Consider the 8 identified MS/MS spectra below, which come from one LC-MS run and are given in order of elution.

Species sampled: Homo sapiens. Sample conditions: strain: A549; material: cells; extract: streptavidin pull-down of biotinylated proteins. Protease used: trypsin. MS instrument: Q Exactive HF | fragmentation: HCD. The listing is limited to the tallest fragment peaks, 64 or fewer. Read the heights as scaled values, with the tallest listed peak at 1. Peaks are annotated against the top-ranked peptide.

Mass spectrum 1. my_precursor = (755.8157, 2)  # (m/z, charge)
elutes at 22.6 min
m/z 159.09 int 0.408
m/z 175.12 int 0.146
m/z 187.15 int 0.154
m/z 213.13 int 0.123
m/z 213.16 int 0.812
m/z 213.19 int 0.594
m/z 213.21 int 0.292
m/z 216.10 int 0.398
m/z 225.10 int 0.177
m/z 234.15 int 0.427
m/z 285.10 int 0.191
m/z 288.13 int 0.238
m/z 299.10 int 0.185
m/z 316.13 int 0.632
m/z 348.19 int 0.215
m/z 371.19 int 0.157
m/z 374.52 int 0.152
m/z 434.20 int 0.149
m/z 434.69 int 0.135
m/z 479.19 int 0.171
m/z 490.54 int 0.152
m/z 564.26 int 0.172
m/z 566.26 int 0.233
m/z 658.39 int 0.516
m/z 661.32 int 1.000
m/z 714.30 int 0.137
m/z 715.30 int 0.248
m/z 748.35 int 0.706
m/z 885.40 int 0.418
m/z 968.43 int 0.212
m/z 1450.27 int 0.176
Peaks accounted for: 234.15 -> y2 +SK; 348.19 -> y3 +N; 564.26 -> y5 +SE; 661.32 -> y6 +P; 748.35 -> y7 +S; 885.40 -> y8 +H; 316.13 -> b2 +WE; 479.19 -> b3 +Y; 434.20 -> y8-H2O++; 434.69 -> y8-NH3++; 288.13 -> a2; 285.10 -> M[Oxidation]H internal; 159.09 -> W immonium
Candidates: {"WEYM[Oxidation]HSPSENSK": "99%"}
Modifications: oxidation on M4; Calculated mass: 1509.6194 Da; Error: -1.7 ppm; Matched intensity: 50%

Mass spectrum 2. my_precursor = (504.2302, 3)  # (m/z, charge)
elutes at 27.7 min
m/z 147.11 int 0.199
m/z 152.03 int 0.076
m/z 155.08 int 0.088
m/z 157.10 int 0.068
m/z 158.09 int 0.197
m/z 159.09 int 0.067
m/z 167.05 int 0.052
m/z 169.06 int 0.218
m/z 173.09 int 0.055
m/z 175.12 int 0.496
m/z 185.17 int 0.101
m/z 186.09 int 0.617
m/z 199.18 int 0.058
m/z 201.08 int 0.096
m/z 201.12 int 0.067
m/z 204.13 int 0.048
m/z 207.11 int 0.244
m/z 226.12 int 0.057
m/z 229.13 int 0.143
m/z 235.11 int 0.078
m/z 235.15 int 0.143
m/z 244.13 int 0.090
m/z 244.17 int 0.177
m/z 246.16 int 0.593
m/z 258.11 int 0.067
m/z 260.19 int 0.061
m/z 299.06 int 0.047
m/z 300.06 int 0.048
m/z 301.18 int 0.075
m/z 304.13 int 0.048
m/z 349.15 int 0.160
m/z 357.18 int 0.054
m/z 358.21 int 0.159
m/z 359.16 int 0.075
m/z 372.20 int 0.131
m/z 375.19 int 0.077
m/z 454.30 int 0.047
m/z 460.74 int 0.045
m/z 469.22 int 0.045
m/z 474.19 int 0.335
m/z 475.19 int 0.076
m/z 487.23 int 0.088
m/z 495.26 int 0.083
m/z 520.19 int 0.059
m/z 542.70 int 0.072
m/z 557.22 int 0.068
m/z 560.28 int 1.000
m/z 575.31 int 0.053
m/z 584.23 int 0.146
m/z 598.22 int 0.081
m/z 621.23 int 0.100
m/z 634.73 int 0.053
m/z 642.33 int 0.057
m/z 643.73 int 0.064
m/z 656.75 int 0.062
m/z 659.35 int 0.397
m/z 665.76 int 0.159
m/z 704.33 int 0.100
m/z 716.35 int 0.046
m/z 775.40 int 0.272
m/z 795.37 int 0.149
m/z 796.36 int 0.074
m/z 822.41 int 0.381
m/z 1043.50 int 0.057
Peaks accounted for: 147.11 -> y1 +K; 204.13 -> y2 +G; 301.18 -> y3 +P; 358.21 -> y4 +G; 642.33 -> y6 +FH; 372.20 -> y7++ +T; 359.16 -> b3 +RSD; 474.19 -> b4 +D; 621.23 -> b5 +M[Oxidation]
Candidates: {"RSDDM[Oxidation]FTFHGPGK": "90%"}
Modifications: oxidation on M5; Calculated mass: 1509.6671 Da; Error: +1.1 ppm; Matched intensity: 13%

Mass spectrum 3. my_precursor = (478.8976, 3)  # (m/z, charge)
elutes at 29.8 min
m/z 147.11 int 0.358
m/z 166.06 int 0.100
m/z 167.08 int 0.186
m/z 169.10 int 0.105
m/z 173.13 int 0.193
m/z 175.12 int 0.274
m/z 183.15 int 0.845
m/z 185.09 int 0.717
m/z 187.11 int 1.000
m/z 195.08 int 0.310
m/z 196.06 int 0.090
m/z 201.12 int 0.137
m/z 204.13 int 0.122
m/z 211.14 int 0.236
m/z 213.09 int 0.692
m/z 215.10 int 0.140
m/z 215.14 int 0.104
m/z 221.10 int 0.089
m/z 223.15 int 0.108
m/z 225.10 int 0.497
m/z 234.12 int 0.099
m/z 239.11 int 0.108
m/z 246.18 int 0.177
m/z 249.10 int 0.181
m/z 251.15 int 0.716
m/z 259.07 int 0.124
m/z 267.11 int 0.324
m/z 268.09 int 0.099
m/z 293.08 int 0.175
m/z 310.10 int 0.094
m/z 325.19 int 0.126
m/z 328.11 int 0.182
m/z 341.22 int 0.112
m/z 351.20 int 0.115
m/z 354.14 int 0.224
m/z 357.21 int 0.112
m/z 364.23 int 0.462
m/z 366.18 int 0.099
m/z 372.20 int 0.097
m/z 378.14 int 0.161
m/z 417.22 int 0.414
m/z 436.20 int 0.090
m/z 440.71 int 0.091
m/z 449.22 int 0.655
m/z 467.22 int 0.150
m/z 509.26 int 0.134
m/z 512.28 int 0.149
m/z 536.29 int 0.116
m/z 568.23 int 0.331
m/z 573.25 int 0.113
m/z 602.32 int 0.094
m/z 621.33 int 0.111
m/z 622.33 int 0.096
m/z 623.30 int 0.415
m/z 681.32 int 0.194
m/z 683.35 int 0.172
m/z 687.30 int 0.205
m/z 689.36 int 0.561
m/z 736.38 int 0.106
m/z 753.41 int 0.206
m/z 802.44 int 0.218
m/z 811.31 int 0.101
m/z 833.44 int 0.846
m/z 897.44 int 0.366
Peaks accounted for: 175.12 -> y1 +R; 436.20 -> y3 +NM[Oxidation]; 573.25 -> y4 +H; 687.30 -> y5 +N; 897.44 -> y7 +PL; 449.22 -> y7++; 213.09 -> b2 +DP; 328.11 -> b3 +D; 372.20 -> y3-CH4SO; 509.26 -> y4-CH4SO; 623.30 -> y5-CH4SO; 736.38 -> y6-CH4SO; 833.44 -> y7-CH4SO; 417.22 -> y7-CH4SO++; 440.71 -> y7-NH3++; 195.08 -> b2-H2O; 310.10 -> b3-H2O; 185.09 -> a2; 325.19 -> PLN internal
Candidates: {"DPDPIPLNHNM[Oxidation]R": "99%"}
Modifications: oxidation on M11; Calculated mass: 1433.6721 Da; Error: -0.8 ppm; Matched intensity: 37%

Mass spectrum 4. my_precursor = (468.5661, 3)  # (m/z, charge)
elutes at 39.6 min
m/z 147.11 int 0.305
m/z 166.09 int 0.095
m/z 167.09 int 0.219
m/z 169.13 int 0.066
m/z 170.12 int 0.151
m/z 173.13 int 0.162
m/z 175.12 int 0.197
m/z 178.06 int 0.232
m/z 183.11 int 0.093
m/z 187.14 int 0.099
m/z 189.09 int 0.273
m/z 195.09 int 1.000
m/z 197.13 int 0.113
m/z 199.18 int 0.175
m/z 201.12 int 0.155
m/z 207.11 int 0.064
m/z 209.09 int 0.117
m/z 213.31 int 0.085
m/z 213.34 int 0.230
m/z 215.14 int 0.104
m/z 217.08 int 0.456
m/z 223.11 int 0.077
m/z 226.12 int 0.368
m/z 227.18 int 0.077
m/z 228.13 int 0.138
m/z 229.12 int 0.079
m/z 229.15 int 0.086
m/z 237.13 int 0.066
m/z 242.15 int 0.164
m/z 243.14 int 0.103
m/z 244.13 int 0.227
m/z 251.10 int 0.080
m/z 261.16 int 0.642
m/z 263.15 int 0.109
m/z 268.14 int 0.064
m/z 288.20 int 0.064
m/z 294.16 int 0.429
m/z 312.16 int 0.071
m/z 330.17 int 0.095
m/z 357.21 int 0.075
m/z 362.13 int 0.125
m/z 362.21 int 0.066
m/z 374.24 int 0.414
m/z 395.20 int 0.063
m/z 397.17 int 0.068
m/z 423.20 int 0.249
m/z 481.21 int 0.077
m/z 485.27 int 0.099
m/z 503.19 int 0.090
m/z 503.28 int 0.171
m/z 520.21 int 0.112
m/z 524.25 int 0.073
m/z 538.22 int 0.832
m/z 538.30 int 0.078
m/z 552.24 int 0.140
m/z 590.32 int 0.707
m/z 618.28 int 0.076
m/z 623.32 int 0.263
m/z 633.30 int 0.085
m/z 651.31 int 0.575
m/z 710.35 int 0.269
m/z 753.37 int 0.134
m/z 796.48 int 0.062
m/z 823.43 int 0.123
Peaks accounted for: 147.11 -> y1 +K; 261.16 -> y2 +N; 374.24 -> y3 +L; 503.28 -> y4 +E; 590.32 -> y5 +S; 753.37 -> y6 +Y; 195.09 -> b2 +GH; 294.16 -> b3 +V; 423.20 -> b4 +E; 538.22 -> b5 +D; 651.31 -> b6 +L; 243.14 -> y2-H2O; 244.13 -> y2-NH3; 357.21 -> y3-NH3; 485.27 -> y4-H2O; 520.21 -> b5-H2O; 633.30 -> b6-H2O; 167.09 -> a2; 395.20 -> a4; 623.32 -> a6; 189.09 -> SE-CO internal; 201.12 -> VE-CO internal; 217.08 -> SE internal; 223.11 -> YS-CO internal; 228.13 -> LN internal; 229.12 -> VE internal; 237.13 -> HV internal; 251.10 -> YS internal; 312.16 -> SEL-H2O internal; 330.17 -> SEL internal; 481.21 -> HVED internal
Candidates: {"GHVEDLYSELNK": "99%"}
Modifications: none; Calculated mass: 1402.6729 Da; Error: +2.6 ppm; Matched intensity: 67%

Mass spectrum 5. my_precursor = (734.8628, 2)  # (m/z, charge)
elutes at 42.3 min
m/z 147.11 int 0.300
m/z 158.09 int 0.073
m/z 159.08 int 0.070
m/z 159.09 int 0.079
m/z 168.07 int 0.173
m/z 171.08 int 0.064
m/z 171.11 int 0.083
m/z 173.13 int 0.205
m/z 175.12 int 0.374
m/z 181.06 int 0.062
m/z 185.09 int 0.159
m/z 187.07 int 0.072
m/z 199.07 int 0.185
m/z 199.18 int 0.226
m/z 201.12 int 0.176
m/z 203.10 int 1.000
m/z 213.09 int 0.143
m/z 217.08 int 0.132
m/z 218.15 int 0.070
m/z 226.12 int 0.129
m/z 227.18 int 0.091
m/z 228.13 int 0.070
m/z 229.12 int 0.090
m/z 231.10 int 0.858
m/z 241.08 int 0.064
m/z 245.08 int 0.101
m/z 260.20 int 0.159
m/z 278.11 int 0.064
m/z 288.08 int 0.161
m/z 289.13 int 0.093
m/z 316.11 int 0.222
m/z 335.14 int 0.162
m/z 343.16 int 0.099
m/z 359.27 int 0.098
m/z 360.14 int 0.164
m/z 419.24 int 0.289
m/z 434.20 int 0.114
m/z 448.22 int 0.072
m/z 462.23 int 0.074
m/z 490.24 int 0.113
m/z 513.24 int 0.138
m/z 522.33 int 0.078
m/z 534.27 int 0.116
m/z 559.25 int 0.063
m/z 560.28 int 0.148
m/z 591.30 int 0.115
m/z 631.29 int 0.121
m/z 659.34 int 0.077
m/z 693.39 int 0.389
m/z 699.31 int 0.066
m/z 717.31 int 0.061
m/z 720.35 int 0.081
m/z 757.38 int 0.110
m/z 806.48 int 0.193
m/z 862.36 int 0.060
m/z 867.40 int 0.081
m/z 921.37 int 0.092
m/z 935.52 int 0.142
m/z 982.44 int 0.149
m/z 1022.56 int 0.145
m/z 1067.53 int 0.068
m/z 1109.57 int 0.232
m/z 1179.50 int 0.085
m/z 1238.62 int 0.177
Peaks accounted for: 147.11 -> y1 +K; 260.20 -> y2 +I; 359.27 -> y3 +V; 522.33 -> y4 +Y; 693.39 -> y6 +GN; 806.48 -> y7 +L; 935.52 -> y8 +E; 1022.56 -> y9 +S; 1109.57 -> y10 +S; 1238.62 -> y11 +E; 231.10 -> b2 +TE; 360.14 -> b3 +E; 213.09 -> b2-H2O; 203.10 -> a2; 171.11 -> LG internal; 199.07 -> ES-H2O internal; 217.08 -> ES internal; 278.11 -> NY internal; 335.14 -> GNY internal; 434.20 -> GNYV internal; 448.22 -> LGNY internal
Candidates: {"TEESSELGNYVIK": "99%"}
Modifications: none; Calculated mass: 1467.7093 Da; Error: +1.2 ppm; Matched intensity: 49%

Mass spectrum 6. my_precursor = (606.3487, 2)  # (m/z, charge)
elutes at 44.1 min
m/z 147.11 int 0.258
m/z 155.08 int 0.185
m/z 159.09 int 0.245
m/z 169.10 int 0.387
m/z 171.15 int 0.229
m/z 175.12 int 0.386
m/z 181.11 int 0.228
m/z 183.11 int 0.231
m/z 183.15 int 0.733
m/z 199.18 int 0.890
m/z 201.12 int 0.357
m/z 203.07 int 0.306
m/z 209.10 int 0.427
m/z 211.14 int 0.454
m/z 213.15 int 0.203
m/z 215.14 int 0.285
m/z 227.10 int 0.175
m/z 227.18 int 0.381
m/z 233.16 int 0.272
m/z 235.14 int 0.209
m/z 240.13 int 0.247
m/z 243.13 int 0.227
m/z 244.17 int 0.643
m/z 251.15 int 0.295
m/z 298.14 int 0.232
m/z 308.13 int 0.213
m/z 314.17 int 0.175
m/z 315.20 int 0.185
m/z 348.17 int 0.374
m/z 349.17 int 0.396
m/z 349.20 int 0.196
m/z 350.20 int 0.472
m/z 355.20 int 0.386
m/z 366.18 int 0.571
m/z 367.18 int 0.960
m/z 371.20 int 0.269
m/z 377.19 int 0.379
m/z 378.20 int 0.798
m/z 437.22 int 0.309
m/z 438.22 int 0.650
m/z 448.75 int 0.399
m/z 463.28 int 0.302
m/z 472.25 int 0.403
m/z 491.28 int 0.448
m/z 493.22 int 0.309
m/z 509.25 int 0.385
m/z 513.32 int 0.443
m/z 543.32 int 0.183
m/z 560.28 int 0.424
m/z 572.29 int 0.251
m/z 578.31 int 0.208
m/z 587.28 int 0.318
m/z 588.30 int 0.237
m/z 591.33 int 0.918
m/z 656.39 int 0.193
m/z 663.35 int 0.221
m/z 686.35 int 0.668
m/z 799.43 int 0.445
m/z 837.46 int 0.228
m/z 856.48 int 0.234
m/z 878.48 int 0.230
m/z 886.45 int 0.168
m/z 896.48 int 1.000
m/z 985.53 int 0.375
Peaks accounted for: 147.11 -> y1 +K; 244.17 -> y2 +P; 543.32 -> y5 +AVE; 656.39 -> y6 +L; 856.48 -> y8 +AE; 985.53 -> y9 +E; 227.18 -> b2 +IL; 355.20 -> y3-H2O; 199.18 -> a2
Candidates: {"ILEAELAVEPK": "90%"}
Modifications: none; Calculated mass: 1210.6809 Da; Error: +1.6 ppm; Matched intensity: 15%

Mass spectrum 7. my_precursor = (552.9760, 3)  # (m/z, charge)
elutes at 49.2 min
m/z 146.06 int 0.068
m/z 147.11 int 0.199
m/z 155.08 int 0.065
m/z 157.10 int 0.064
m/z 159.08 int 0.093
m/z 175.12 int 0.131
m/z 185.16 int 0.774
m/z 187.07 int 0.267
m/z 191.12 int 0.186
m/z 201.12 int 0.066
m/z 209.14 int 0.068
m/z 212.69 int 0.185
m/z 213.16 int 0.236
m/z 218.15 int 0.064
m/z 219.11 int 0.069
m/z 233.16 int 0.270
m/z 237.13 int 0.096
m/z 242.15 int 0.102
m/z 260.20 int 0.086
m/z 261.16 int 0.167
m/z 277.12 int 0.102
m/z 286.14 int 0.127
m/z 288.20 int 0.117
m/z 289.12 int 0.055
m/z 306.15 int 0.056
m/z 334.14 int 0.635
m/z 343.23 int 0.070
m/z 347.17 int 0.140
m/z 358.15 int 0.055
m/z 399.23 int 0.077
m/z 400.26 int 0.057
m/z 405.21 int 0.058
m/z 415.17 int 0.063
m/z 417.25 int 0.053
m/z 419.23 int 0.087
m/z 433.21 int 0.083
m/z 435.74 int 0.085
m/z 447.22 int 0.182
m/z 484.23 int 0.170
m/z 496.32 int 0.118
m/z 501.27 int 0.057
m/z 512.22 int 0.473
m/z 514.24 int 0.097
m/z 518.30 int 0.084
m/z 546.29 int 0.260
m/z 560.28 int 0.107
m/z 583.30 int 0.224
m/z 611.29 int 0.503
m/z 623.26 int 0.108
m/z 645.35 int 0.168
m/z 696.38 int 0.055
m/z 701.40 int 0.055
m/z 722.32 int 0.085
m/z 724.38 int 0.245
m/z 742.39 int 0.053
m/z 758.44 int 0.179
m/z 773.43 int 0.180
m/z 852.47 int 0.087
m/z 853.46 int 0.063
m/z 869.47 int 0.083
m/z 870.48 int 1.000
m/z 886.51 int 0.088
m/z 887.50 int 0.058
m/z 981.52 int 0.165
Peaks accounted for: 147.11 -> y1 +K; 260.20 -> y2 +L; 496.32 -> y4 +HV; 773.43 -> y7 +GGY; 870.48 -> y8 +P; 435.74 -> y8++; 213.16 -> b2 +IV; 399.23 -> b4 +GE; 546.29 -> b5 +F; 853.46 -> y8-NH3; 185.16 -> a2; 286.14 -> VGE internal; 334.14 -> GEF internal; 415.17 -> GGYH internal; 433.21 -> VGEF internal; 447.22 -> GEFL internal; 512.22 -> PGGYH internal; 611.29 -> PGGYHV internal
Candidates: {"IVGEFLQPGGYHVLK": "99%"}
Modifications: none; Calculated mass: 1655.9035 Da; Error: +1.6 ppm; Matched intensity: 51%

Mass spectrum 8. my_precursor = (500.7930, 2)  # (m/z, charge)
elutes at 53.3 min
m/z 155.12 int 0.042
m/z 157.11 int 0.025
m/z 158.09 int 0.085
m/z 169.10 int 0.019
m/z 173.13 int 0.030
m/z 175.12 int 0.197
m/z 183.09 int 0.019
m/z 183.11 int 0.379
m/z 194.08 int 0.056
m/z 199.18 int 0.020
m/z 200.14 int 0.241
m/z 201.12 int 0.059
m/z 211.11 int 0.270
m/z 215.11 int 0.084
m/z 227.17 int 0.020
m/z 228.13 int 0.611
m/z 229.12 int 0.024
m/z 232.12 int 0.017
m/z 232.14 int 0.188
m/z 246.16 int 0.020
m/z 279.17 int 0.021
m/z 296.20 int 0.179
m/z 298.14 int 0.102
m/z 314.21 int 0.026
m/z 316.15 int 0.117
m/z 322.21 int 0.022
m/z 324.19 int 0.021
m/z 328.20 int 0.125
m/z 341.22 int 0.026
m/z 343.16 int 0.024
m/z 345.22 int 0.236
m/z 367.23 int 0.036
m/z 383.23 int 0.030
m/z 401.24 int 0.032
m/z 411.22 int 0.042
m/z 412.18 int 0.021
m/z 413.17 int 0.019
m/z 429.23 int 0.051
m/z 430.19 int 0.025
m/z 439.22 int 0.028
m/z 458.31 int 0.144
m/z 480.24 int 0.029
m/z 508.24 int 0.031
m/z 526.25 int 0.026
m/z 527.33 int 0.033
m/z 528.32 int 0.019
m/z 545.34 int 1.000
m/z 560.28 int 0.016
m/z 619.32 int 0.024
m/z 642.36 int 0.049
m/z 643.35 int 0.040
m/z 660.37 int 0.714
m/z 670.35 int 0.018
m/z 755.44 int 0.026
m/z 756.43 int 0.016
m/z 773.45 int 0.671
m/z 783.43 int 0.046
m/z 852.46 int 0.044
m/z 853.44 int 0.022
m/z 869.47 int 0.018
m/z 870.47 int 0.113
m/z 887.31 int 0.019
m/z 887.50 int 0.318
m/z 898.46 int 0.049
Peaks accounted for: 175.12 -> y1 +R; 232.14 -> y2 +G; 345.22 -> y3 +I; 458.31 -> y4 +I; 545.34 -> y5 +S; 660.37 -> y6 +D; 773.45 -> y7 +L; 887.50 -> y8 +N; 228.13 -> b2 +LN; 341.22 -> b3 +L; 157.11 -> y1-H2O; 158.09 -> y1-NH3; 215.11 -> y2-NH3; 328.20 -> y3-NH3; 527.33 -> y5-H2O; 528.32 -> y5-NH3; 642.36 -> y6-H2O; 643.35 -> y6-NH3; 755.44 -> y7-H2O; 756.43 -> y7-NH3; 870.47 -> y8-NH3; 211.11 -> b2-NH3; 324.19 -> b3-NH3; 439.22 -> b4-NH3; 526.25 -> b5-NH3; 200.14 -> a2; 173.13 -> SI-CO internal; 183.11 -> SI-H2O internal; 199.18 -> II-CO internal; 201.12 -> SI internal; 227.17 -> II internal; 229.12 -> LD internal; 296.20 -> SII-H2O internal; 298.14 -> LDS-H2O internal; 314.21 -> SII internal; 316.15 -> LDS internal; 343.16 -> NLD internal; 429.23 -> LDSI internal; 430.19 -> NLDS internal
Candidates: {"LNLDSIIGR": "99%"}
Modifications: none; Calculated mass: 999.5713 Da; Error: +0.2 ppm; Matched intensity: 90%